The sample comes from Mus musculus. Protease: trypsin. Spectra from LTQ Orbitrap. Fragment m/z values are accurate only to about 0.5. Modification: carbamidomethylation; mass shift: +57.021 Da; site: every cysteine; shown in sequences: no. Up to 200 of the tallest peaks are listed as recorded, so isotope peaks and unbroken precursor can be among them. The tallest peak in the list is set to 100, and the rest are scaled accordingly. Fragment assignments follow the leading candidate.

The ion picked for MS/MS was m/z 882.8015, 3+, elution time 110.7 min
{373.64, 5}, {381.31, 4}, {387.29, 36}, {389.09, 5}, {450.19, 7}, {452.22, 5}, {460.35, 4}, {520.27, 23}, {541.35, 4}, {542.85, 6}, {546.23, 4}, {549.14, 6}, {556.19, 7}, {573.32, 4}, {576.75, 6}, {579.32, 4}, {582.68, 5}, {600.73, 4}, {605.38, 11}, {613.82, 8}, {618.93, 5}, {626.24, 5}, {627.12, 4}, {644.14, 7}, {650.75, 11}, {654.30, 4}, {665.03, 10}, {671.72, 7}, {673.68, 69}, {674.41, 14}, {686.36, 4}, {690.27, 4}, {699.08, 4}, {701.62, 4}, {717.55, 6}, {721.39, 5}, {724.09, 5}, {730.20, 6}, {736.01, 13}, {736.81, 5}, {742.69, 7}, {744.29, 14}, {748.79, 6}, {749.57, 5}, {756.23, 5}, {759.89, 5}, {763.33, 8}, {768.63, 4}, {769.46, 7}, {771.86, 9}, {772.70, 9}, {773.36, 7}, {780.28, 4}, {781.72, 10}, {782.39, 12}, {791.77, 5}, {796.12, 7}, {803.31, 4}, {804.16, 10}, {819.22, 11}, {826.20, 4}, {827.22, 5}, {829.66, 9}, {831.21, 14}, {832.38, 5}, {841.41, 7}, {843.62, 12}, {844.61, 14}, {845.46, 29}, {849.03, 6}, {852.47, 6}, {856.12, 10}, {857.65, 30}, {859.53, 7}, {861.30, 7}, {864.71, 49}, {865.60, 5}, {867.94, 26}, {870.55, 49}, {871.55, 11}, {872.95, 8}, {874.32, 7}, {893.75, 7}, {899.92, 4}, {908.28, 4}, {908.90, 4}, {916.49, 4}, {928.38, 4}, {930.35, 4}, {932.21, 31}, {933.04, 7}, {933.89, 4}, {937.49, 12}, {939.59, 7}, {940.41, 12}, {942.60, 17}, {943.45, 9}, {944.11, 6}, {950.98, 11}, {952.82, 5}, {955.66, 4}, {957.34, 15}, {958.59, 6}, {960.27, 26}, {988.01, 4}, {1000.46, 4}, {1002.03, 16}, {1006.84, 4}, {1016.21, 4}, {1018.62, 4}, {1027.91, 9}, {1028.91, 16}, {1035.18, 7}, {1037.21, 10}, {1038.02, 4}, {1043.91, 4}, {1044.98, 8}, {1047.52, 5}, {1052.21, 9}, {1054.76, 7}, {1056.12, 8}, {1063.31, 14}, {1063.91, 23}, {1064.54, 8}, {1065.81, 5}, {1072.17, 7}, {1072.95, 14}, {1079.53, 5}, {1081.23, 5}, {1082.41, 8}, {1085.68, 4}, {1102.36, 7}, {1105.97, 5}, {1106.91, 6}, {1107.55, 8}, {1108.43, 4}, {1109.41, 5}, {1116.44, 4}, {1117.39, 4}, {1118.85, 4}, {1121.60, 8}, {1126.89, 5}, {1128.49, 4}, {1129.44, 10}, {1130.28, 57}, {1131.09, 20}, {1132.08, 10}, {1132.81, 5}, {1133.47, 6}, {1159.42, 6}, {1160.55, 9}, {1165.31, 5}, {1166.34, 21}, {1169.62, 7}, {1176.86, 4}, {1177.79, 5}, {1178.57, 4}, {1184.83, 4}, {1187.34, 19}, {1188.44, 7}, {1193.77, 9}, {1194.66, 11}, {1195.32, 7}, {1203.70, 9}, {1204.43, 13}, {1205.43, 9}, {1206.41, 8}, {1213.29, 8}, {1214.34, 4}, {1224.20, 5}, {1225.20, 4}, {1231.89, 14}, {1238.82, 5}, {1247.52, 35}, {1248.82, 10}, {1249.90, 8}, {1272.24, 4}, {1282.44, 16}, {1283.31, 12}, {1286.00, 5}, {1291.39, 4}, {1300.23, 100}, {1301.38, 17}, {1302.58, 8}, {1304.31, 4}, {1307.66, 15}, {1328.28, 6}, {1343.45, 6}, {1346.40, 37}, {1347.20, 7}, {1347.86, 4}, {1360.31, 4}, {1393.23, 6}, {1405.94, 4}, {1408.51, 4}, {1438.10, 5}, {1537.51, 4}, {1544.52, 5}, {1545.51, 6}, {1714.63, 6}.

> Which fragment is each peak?
744.29: y7
831.21: y8 +S
932.21: y9 +T
1102.36: y11 +GI
1346.40: y13 +PF
673.68: y13^2+
845.46: y16^2+ +DDI
937.49: y18^2+ +AI
1002.03: y19^2+ +E
1037.21: y20^2+ +A
1072.95: y21^2+ +A
1129.44: y22^2+ +L
389.09: b3 +QFL
644.14: b6 +LAA
957.34: b9 +EAI
1187.34: b11 +DD
1300.23: b12 +I
650.75: b12^2+
1544.52: b14 +PF
1714.63: b16 +GI
857.65: b16^2+
1052.21: b20^2+
1130.28: b22^2+ +GV
1204.43: b23^2+ +F
1247.52: b24^2+ +S
1282.44: b12-H2O
387.29: y3 or b7^2+
832.38: y8 iso1
933.04: y9 iso1
1188.44: b11 iso1
1283.31: b12-H2O iso1
1301.38: b12 iso1
1347.20: y13 iso1
1545.51: b14 iso1

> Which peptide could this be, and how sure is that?
QFLLAAEAIDDIPFGITSNSGVFSK[Label:13C(6)] (very strong, 99%)

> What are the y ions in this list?
y7, y8, y9, y11, y13, y16, y18, y19, y20, y21 and y22.

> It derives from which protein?
Protein disulfide-isomerase (P4hb, P09103), residues 173 to 197.

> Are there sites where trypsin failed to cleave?
No missed sites.